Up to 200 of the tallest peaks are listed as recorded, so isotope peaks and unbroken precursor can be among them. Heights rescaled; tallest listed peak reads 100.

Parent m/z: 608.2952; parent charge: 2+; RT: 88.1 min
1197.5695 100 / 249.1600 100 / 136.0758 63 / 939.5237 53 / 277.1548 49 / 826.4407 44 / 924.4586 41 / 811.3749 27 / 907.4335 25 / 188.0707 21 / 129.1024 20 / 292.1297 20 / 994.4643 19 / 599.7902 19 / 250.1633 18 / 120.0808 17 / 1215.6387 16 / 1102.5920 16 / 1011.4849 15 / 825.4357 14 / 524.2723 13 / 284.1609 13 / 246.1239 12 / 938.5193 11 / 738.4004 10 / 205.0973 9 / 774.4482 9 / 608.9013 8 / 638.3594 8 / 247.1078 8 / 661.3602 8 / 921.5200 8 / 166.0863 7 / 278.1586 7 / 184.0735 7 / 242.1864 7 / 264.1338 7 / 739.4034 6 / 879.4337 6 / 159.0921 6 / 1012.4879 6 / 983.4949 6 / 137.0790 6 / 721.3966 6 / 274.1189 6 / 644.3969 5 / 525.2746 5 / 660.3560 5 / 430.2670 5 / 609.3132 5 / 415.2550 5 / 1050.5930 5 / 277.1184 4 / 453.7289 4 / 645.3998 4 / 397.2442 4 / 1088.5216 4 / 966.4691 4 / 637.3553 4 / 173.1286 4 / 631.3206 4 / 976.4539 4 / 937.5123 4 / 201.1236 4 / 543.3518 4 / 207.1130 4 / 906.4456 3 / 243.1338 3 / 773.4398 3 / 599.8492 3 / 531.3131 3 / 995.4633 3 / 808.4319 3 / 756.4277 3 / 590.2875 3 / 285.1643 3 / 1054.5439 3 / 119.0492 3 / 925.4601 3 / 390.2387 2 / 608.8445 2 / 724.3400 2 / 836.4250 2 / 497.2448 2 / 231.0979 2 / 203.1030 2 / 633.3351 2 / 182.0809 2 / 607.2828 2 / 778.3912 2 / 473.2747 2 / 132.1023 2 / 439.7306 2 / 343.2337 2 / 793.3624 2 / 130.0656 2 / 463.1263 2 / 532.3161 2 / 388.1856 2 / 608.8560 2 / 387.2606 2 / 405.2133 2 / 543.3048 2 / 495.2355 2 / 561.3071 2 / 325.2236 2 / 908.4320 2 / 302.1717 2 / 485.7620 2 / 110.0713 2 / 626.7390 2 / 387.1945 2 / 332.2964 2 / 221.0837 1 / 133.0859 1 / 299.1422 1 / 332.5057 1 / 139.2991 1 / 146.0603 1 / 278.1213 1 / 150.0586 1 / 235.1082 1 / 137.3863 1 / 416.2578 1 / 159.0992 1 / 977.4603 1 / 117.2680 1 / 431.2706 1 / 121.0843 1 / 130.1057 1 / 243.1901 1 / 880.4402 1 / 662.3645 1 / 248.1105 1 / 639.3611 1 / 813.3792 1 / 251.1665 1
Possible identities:
- QYLSRFESW	confident
Theoretical neutral mass: 1214.5720 Da
Explained intensity: 27%
Source protein: Class E basic helix-loop-helix protein 41 (BHLHE41, Q9C0J9)
Protein positions: 144-152
Organism: Homo sapiens
Precursor neutral mass: 1214.576 Da
Fragment ions: Imm-F (120.0808), Imm-F+i (121.0843), Imm-Y (136.0758), Imm-Y+i (137.0790), Imm-W (159.0921), y1 (205.0973), a2 (264.1338), b2-H2O (274.1189), b2 (292.1297), b3-NH3 (388.1856), b3 (405.2133), b7-H2O(2+) (453.7289), b8-H2O(2+) (497.2448), b5-NH3 (631.3206), y5 (724.3400), b6-NH3 (778.3912), y6-H2O (793.3624), y6 (811.3749), b7-H2O (906.4456), b7-NH3 (907.4335), b7-NH3+i (908.4320), b7 (924.4586), b7+i (925.4601), a8 (983.4949), b8-NH3 (994.4643), b8-NH3+i (995.4633), b8 (1011.4849), b8+i (1012.4879)
Apparently also in the isolation window: IYISTLKTEF (2+, m/z 607.84): y1 (166.0863), b2 (277.1548), b3 (390.2387), y4 (524.2723), y5 (637.3553), y6 (738.4004), y7 (825.4357), y8 (938.5193)

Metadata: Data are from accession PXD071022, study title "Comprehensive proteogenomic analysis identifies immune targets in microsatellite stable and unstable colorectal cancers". The sample is from Homo sapiens. Data were acquired on peptides that had not been treated with a protease. For these measurements the instrument was Orbitrap Ascend.